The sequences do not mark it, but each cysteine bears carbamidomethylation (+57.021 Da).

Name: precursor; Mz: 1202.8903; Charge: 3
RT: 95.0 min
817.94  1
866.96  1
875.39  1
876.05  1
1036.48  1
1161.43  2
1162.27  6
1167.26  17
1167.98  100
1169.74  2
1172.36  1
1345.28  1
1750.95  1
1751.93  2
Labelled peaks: 1162.27 b10-NH3
ID: H[+15.9949]GLDNYRGYSLGNWVCAAKFESNFNTQATNR, 15%; alternatively HGLDNYRGYSLGNW[+15.9949]VCAAKFESNFNTQATNR, 10%
The fragments leave the site open.
Precursor neutral mass: 3605.649 Da

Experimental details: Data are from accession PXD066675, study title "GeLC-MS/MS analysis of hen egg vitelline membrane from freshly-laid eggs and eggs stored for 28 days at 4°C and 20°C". This sample is of Gallus gallus origin. The study asks how the proteome of the hen egg vitelline membrane changes during 28 days of egg storage at 4 °C and at 20 °C. Membranes from freshly laid eggs and from stored eggs were pooled (six pools of four eggs per condition) and analysed by label-free GeLC-MS/MS in technical triplicate. Recorded for this sample: strain: Lohmann Tradition laying hens; material: egg vitelline membrane; time: 28 days storage; treatment: storage at 20 °C. The sample was digested using trypsin. Instrument used: LTQ Orbitrap Velos. Expect fragment mass errors of up to 0.5 m/z.